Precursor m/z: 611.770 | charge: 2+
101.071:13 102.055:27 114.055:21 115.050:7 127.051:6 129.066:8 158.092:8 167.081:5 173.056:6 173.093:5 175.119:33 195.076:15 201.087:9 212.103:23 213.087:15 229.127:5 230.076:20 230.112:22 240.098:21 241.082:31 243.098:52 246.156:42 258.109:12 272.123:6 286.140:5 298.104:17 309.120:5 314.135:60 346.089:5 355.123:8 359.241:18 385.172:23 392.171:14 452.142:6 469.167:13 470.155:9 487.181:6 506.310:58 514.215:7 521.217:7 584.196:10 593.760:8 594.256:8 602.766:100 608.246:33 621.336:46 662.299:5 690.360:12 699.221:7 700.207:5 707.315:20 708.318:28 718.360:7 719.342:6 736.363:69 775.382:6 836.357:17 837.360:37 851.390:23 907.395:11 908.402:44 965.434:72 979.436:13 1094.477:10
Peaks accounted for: a1 = 101.071, immonium E = 102.055, int. GG = 115.050, y1-NH3 = 158.092, int. GD = 173.056, y1 = 175.119, y2-NH3 = 229.127, int. GGD = 230.076, a2 = 230.112, b2-H2O = 240.098, b2-NH3 = 241.082, y2 = 246.156, b2 = 258.109, b3-NH3 = 298.104, int. DN[Deamidated]D = 346.089, b4-NH3 = 355.123, y3 = 359.241, b5-H2O = 469.167, b5-NH3 = 470.155, b5 = 487.181, y4 = 506.310, b6-H2O = 584.196, precursor-H2O++ = 602.766, y5 = 621.336, b7-H2O = 699.221, b7-NH3 = 700.207, y6-NH3 = 719.342, y6 = 736.363, y7 = 851.390, y9 = 965.434, y10 = 1094.477
Suggested sequence: QEGGDN[Deamidated]DFIAR
Match probability: 0.99
Alternative assignments: n/a
Modified residues: deamidation on N6; Calculated mass: 1221.5262 Da; Explained intensity: 57%; Bonds covered: 9 of 10; Observed mass: 1221.525 Da

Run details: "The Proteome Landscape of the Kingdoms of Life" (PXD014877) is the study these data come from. Sample conditions: organism: Gallus gallus; fraction: high-pH fraction 7. Enzymatic digestion was performed using trypsin. These are HCD spectra acquired on Q Exactive.